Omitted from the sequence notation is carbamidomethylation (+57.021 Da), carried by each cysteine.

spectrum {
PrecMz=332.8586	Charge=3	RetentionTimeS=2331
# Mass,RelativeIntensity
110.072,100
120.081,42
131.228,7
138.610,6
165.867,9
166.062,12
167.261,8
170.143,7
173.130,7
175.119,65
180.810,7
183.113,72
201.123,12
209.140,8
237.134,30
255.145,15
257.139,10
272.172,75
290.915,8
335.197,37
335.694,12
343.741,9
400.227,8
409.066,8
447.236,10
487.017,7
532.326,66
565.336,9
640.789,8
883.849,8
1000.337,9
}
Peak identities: immonium H 110.072 | y2 272.172 | y4 532.326 | y1 175.119 | immonium F 120.081 | y5(2+) 335.197 | internal-VH 237.134 | y2-NH3 255.145 | a2 201.123 | b4-H2O 447.236 | internal-VH-CO 209.140
Likeliest peptide: EVVHFIPR
P(correct): 0.98
Elemental formula: C47H73N13O11; Theoretical neutral mass: 995.5553 Da; Precursor mass error: -1.3 ppm; Explained intensity: 66%; Bonds covered: 4 of 7; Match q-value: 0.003; Neutral mass: 995.554 Da; Order not fixed by the main ion series: E1-V3, F5-I6

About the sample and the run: Sample from Bacillus amyloliquefaciens. The sample: strain: Ba168 (CGMCC 6462); material: culture supernatant proteins; medium: inorganic nitrogen medium (glucose, ammonium sulfate); time: 72 h; extract: ammonium sulfate precipitate, tryptic digest. The protease used was trypsin. What were the spectra measured on? Q Exactive.